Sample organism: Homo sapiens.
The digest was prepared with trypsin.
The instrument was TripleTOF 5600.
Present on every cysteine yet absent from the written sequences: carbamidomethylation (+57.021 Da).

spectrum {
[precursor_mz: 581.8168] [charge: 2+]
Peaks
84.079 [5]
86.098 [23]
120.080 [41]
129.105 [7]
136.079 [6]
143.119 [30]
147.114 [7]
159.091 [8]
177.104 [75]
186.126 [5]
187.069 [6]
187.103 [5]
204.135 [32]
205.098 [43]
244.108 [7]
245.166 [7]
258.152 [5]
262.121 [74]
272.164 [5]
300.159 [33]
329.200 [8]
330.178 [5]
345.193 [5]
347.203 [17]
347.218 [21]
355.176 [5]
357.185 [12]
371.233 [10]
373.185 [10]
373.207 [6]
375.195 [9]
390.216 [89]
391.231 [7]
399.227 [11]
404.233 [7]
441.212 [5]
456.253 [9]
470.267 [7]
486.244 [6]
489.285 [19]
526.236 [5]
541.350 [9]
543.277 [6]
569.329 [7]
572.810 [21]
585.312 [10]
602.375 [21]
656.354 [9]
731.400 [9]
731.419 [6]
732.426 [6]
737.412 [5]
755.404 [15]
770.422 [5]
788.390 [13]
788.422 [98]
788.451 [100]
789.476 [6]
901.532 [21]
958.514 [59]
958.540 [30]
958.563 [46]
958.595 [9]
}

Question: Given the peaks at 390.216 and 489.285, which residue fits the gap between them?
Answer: The gap amounts to 99.069; the matching residue is valine (V) at residue mass 99.068.

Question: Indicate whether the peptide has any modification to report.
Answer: Negative.

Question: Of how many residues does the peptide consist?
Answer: It contains 11 residues.

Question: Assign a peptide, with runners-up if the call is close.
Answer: GFGIGELVWGK
Reliability: secure

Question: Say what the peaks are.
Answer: 147.114 [y1 +K]; 204.135 [y2 +G]; 390.216 [y3 +W]; 489.285 [y4 +V]; 602.375 [y5 +L]; 731.419 [y6 +E]; 958.540 [y9 +GIG]; 205.098 [b2 +GF]; 262.121 [b3 +G]; 129.105 [y1-H2O]; 186.126 [y2-H2O]; 373.185 [y3-NH3]; 770.422 [y7-H2O]; 244.108 [b3-H2O]; 755.404 [b8-H2O]; 177.104 [a2]; 572.810 [precursor-H2O++]; 300.159 [internal IGE]; 399.227 [internal GELV]; 86.098 [imm. L/I]; 120.080 [imm. F]; 159.091 [imm. W]

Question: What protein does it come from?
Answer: DNA (cytosine-5)-methyltransferase 3A (DNMT3A, Q9Y6K1), residues 289 to 299.

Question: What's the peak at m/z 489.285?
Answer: mz=489.285; ion=y4; description=the last 4 residues (VWGK), charge 1+

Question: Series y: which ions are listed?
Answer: y1, y2, y3, y4, y5, y6 and y9.